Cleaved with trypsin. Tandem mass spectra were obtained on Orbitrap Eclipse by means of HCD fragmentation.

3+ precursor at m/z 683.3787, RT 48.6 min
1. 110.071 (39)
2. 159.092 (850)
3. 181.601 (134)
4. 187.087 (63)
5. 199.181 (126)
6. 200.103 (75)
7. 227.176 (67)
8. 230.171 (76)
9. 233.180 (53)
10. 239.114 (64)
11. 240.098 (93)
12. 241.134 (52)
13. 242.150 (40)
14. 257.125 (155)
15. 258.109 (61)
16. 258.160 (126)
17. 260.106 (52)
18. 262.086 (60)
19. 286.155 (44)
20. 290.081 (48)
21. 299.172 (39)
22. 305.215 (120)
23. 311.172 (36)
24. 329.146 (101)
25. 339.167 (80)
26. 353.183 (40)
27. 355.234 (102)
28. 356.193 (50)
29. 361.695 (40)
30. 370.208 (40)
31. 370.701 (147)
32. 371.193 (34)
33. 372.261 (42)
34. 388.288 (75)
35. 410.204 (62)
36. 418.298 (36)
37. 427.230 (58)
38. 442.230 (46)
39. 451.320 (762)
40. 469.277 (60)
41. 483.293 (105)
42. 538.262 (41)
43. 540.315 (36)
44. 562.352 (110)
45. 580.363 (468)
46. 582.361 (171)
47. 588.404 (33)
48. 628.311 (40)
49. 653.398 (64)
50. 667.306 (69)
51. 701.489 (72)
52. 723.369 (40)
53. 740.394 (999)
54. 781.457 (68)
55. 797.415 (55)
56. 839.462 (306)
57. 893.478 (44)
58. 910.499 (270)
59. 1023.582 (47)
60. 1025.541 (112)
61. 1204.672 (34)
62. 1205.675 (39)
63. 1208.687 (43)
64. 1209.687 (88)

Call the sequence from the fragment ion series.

Precursor: m/z 683.3787; charge: 3+; neutral mass: 2047.114 Da.

From a start of water plus a proton (19.018), the y ions read from the C-terminal end:
y1 451.320: +432.302 = K(+304.21)
y2 580.363: +129.043 = E
y3 740.394: +160.031 = C(+57.02)
y4 839.462: +99.068 = V
y5 1025.541: +186.079 = W
What remains between the final y ion and the whole peptide (MH+)? 1022.58 = a gap (residues unknown)

Starting from a proton (1.007), the b series reads from the N-terminus:
b2 227.176: +226.169 = maybe L/I + L/I
b3 355.234: +128.058 = Q
b4 483.293: +128.059 = Q
b5 582.361: +99.068 = V
b6 653.398: +71.037 = A
b7 781.457: +128.059 = Q
b8 910.499: +129.042 = E
b9 1023.582: +113.083 = L/I

From these steps alone: [gap 226.169]QQVAQELWVC[Carbamidomethyl]EK[TMTpro]. Read L as L or I.

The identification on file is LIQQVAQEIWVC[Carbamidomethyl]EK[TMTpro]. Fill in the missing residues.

LI accounts for the 226.169 gap (calc. 226.168).
The whole peptide comes to 2047.110 Da, against 2047.114 measured.

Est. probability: 99%
Fragment matches: 159.092 [imm. W], 199.181 [a2], 200.103 [int. AQ], 227.176 [b2], 240.098 [int. QE-H2O], 242.150 [int. IQ], 257.125 [int. QQ], 258.109 [int. QE], 258.160 [int. WV-CO], 260.106 [int. VC[Carbamidomethyl]], 262.086 [int. C[Carbamidomethyl]E-CO], 286.155 [int. WV], 290.081 [int. C[Carbamidomethyl]E], 299.172 [int. QVA], 305.215 [tag ion], 329.146 [int. AQE], 353.183 [int. QEI-H2O], 355.234 [b3], 356.193 [int. QQV], 361.695 [y3-H2O^2], 370.208 [int. IQQ], 370.701 [y3^2], 371.193 [int. QEI], 427.230 [int. QQVA], 442.230 [int. AQEI], 451.320 [y1], 469.277 [int. IQQV], 483.293 [b4], 562.352 [y2-H2O], 580.363 [y2], 582.361 [b5], 653.398 [b6], 723.369 [y3-NH3], 740.394 [y3], 781.457 [b7], 839.462 [y4], 893.478 [b8-NH3], 910.499 [b8], 1023.582 [b9], 1025.541 [y5]